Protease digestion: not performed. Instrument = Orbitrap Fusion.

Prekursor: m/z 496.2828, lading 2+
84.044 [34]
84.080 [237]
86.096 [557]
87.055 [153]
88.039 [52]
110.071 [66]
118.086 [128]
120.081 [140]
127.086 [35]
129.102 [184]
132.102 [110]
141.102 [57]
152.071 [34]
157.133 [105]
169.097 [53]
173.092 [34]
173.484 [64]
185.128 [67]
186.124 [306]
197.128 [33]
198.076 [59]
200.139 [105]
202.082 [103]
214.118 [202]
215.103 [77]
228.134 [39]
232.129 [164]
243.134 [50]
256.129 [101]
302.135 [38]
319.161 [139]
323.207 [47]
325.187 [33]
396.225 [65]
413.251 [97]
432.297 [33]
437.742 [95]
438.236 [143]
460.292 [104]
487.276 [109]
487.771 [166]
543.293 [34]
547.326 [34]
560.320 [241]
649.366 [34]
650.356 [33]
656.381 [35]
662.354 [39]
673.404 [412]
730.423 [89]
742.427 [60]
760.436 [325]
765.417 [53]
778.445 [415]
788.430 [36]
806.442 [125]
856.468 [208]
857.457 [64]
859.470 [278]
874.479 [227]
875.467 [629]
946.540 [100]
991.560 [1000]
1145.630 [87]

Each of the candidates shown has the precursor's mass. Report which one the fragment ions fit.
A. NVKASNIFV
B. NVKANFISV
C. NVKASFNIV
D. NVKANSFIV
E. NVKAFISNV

E: NVKAFISNV. Looking at matched b and y ions, we get 7 for A, 7 for B, 7 for C, 7 for D and 12 for E.

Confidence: firm, 99%
Ion assignments: 84.080 -> imm(K-NH3) | 86.096 -> imm(L/I) | 87.055 -> a1+ | 118.086 -> y1+ | 120.081 -> imm(F) | 186.124 -> a2+ | 200.139 -> int KA | 202.082 -> int SN | 214.118 -> b2+ | 215.103 -> y2-NH3+ | 232.129 -> y2+ | 302.135 -> y3-NH3+ | 319.161 -> y3+ | 325.187 -> b3-NH3+ | 396.225 -> b4-NH3+ | 413.251 -> b4+ | 437.742 -> b8++ | 460.292 -> int KAFI | 487.276 -> prec-H2O++ | 487.771 -> prec-NH3++ | 543.293 -> b5-NH3+ | 560.320 -> b5+ | 650.356 -> y6+ | 656.381 -> b6-NH3+ | 673.404 -> b6+ | 742.427 -> b7-H2O+ | 760.436 -> b7+ | 778.445 -> y7+ | 856.468 -> b8-H2O+ | 857.457 -> b8-NH3+ | 874.479 -> b8+ | 991.560 -> prec+